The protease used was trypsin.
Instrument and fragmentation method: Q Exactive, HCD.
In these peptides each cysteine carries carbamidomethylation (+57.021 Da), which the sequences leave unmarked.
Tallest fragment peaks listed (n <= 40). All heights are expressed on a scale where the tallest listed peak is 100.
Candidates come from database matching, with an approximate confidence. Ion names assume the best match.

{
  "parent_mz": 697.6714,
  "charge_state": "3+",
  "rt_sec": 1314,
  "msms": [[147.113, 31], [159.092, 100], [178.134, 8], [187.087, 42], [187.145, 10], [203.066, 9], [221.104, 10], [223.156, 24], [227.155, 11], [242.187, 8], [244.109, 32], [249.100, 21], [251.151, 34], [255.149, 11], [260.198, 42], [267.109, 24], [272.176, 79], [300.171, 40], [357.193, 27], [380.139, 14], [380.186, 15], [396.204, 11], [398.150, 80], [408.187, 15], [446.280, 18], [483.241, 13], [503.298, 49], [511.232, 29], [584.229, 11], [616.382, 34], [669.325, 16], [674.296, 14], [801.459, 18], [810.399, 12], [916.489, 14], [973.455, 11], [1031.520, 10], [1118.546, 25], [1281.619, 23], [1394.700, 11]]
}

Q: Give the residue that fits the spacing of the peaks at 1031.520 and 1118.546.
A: Difference 87.026, in line with serine (S) (residue mass 87.032).

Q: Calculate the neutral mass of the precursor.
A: Applying (m/z − 1.00728) × 3 yields 2089.992 Da.

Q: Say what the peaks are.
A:
mz,ion
159.092,W immonium
398.150,int. MEH
272.176,a2+
503.298,y4+
260.198,y2+
300.171,b2+
251.151,int. HL
616.382,y5+
244.109,int. GW
147.113,y1+
511.232,int. MEHL
357.193,int. LGW
1118.546,y10+
267.109,int. EH
223.156,int. HL-CO
1281.619,y11+
249.100,int. EH-H2O
446.280,y3+
801.459,y7+
380.139,int. MEH-H2O
916.489,y8+
674.296,b11++
810.399,b6+
584.229,int. WMEH
973.455,b7+
1394.700,y12+
1031.520,y9+
203.066,int. SD
242.187,y2-H2O+

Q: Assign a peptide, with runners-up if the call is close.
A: LWMEHLYSDDGQLGWLK (confident, 99%)

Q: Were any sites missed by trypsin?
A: None present.

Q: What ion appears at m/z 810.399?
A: The peak at m/z 810.399 belongs to b6+, i.e. the first 6 residues (LWMEHL), charge 1+.

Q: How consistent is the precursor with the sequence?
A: The mass error is -0.4 ppm, as the calculated m/z is 697.6717.